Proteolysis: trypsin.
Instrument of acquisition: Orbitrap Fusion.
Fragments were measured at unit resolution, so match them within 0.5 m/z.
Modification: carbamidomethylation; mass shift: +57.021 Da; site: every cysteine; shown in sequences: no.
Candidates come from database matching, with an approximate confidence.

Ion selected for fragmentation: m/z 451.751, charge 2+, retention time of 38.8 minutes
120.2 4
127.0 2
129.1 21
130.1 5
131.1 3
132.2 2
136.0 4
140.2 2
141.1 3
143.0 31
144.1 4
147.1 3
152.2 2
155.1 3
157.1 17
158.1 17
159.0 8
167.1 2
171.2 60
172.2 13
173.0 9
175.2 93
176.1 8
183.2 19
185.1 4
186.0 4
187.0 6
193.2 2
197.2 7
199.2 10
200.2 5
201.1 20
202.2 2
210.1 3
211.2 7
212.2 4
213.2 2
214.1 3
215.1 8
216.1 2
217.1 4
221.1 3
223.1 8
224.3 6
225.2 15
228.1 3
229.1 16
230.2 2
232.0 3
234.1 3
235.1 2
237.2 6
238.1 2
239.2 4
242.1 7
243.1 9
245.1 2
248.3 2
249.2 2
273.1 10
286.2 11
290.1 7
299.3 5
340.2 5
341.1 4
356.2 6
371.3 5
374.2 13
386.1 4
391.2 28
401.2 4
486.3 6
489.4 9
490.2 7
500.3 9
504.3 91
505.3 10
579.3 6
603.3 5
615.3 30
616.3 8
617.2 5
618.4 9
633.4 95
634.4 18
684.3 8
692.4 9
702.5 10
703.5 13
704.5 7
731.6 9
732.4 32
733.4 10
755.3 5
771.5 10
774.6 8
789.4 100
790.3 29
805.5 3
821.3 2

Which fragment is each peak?
175.2  y1+
290.1  y2+
391.2  y3+
504.3  y4+
633.4  y5+
732.4  y6+
789.4  y7+
171.2  b2+
157.1  y1-H2O+
273.1  y2-NH3+
374.2  y3-NH3+
486.3  y4-H2O+
143.0  a2+
505.3  y4+ M+1
634.4  y5+ M+1
733.4  y6+ M+1
790.3  y7+ M+1

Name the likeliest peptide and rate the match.
LGVELTDR
Conf.: 0.99
Alternative assignments: n/a

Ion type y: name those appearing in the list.
y1, y2, y3, y4, y5, y6 and y7.